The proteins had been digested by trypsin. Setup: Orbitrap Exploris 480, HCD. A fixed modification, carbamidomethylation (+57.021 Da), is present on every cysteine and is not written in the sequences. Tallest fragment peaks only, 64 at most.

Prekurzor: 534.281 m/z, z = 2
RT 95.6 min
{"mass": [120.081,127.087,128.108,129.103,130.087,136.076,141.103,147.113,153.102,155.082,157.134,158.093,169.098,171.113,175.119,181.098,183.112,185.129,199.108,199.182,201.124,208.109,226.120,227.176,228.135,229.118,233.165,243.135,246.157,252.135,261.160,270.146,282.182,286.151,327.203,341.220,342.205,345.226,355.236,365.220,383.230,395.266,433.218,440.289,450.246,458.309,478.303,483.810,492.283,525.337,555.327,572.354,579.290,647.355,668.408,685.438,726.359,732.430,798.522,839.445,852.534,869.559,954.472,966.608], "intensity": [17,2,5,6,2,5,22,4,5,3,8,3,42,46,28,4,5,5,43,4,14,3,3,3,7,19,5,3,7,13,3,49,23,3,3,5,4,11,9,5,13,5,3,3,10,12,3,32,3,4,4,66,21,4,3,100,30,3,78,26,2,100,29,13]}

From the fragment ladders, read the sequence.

The precursor's neutral mass is 1066.547 Da, given m/z 534.281 and charge 2+.

The y series goes from the C-terminus, and its starting value is water plus a proton (19.018):
y1 175.119: +156.101 = R
y3 450.246: +275.127 = a gap, perhaps F + Q, or K + M(+15.99)
y4 579.290: +129.044 = E
y5 726.359: +147.069 = F
y6 839.445: +113.086 = L/I
y7 954.472: +115.027 = D
Subtracting the last y ion from MH+: 113.08 = L/I

The b-ion series, read from the N-terminus, with a start of 1.007 (one proton):
b2 229.118: +228.111 = a gap, perhaps D + L/I, or E + V, or M + P
b3 342.205: +113.087 = L/I

The steps fix LDLFE<gap 275.127>R, where a mass stands for residues that they leave open. L stands for leucine or isoleucine, which have the same mass.

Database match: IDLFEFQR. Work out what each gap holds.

The gap of 275.127 is FQ, calculated 275.127.
The peptide's calculated mass is 1066.545 Da.

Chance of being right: 0.99
Peak identities: {"y1": 175.12, "y3": 450.25, "y4": 579.29, "y5": 726.36, "y6": 839.45, "y7": 954.47, "b2": 229.12, "b3": 342.21, "y1-NH3": 158.09, "y2-NH3": 286.15, "y3-NH3": 433.22, "a2": 201.12, "immonium F": 120.08}
Probably mixed in: TPALLNLVAR, 2+, precursor 534.33. Ions: b2 199.11, y2 246.16, b3 270.15, y3 345.23, b4 383.23, y4 458.31, y5 572.35, y6 685.44, y7 798.52, y8 869.56, y9 966.61